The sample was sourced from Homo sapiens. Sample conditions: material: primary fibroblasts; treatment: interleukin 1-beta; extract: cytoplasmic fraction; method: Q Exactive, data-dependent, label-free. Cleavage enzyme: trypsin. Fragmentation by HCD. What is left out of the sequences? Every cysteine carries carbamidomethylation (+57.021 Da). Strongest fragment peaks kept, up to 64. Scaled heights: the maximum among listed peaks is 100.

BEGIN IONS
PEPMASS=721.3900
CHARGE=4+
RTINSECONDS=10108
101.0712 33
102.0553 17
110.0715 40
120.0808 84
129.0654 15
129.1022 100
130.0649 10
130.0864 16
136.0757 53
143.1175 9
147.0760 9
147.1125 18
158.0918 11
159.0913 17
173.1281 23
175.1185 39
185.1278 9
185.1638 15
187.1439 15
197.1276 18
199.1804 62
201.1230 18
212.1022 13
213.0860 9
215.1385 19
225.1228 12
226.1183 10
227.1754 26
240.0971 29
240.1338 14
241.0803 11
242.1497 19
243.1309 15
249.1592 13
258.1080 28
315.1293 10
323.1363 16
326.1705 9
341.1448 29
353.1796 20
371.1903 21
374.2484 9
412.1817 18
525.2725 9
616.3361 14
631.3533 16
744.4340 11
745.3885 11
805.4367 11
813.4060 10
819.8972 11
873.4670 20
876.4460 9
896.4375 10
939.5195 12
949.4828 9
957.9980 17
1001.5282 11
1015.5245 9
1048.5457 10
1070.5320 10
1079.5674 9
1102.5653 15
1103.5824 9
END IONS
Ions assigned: 147.1125 [y1 +K], 374.2484 [y3 +AR], 631.3533 [y5 +QE], 744.4340 [y6 +L], 873.4670 [y7 +E], 1001.5282 [y8 +Q], 1102.5653 [y9 +T], 957.9980 [y16 2+], 227.1754 [b2 +LL], 129.1022 [y1-H2O], 130.0864 [y1-NH3], 949.4828 [y16-NH3 2+], 1070.5320 [y18-NH3 2+], 199.1804 [a2], 101.0712 [imm. Q], 102.0553 [imm. E]
Hits:
- LLEQLQEIGQEKEQLTQELQEARK at M+1 (strong)
Modifications: none
Monoisotopic mass: 2880.5193 Da
Intensity explained: 32%
Cleavages seen: 9 of 23
Protein's organism: Homo sapiens
Neutral mass: 2881.531 Da (M+1 peak)
Order not fixed by the main ion series: E3-I8, G9-L15, Q20-E21, A22-R23